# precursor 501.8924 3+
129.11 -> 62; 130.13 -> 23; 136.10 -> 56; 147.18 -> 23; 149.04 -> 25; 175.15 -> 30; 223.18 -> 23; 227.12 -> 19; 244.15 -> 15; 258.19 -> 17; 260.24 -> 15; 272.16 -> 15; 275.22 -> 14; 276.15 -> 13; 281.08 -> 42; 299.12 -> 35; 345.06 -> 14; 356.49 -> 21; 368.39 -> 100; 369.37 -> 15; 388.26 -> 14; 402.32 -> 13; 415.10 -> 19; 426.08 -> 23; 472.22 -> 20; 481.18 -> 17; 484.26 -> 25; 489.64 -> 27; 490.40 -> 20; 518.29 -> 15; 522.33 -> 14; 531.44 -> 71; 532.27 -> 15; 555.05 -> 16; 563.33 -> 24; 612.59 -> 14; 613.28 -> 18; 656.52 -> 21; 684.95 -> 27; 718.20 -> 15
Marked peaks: 129.11 b2; 136.10 Imm-Y; 175.15 y1; 258.19 y4++; 272.16 y2; 368.39 y6++; 426.08 y7++; 489.64 y8++; 563.33 y9++
Likeliest peptide: AGSYM(ox)QDYGSRPR
Conf.: 99%
Runners-up: none close
Mods: oxidation on M5
Theoretical neutral mass: 1502.6572 Da
Error: -1.2 ppm
Explained intensity: 35%
Cleavages seen: 8 of 12
Protein: Huntingtin-associated protein 1 (Hap1, O35668)
Position in protein: 378-390
Protein's organism: Mus musculus
Order not shown by the fragments: A1-G2, S3-Y4, Y8-G9, S10-R11

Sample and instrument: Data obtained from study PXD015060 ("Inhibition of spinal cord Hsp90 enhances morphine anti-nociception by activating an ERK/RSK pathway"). Sample organism: Mus musculus. The sample: material: spinal cord lysate; extract: SDS-PAGE gel slice, in-gel trypsin digest. Analysis was carried out on Orbitrap Fusion Lumos. MS2 resolution: low (0.5 m/z tolerance).